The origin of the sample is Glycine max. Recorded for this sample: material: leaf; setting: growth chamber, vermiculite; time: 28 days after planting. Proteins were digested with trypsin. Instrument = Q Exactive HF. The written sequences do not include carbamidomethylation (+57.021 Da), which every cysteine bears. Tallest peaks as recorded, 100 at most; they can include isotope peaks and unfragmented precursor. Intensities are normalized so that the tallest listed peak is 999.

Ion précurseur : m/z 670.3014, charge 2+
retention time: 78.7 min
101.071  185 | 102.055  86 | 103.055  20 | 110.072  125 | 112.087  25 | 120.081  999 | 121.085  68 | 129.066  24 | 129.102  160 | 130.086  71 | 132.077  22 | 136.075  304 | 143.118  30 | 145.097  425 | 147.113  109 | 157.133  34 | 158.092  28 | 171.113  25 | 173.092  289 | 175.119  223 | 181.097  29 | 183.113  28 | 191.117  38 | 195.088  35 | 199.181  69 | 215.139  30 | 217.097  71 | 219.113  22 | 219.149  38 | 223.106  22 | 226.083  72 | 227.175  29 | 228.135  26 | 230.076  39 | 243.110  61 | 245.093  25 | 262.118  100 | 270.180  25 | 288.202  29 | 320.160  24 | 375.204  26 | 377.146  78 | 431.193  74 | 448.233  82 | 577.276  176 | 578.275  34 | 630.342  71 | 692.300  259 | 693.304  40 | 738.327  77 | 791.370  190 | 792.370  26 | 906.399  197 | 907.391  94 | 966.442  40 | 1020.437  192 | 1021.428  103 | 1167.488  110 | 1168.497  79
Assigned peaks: [(175.119, "y1 +R"), (288.202, "y2 +L"), (448.233, "y3 +C"), (577.276, "y4 +E"), (692.300, "y5 +D"), (791.370, "y6 +V"), (906.399, "y7 +D"), (1020.437, "y8 +N"), (173.092, "b2 +TA"), (320.160, "b3 +F"), (158.092, "y1-NH3"), (145.097, "a2"), (191.117, "int. AF-CO"), (219.113, "int. AF"), (230.076, "int. ND"), (262.118, "int. FN"), (377.146, "int. FND"), (102.055, "imm E"), (112.087, "imm R-NH3"), (120.081, "imm F"), (121.085, "imm F 13C"), (578.275, "y4 13C"), (693.304, "y5 13C"), (792.370, "y6 13C")]
ID: TAFNDVDECLR
Match probability: 99%
Alternatives: none in contention
Modifications: only the fixed ones | Chemical formula: C55H86N16O21S | Monoisotopic mass: 1338.5874 Da | Intensity explained: 61% | Bonds covered: 9 of 10 | Measured neutral mass: 1338.588 Da | Residues the ladder does not order: T1-A2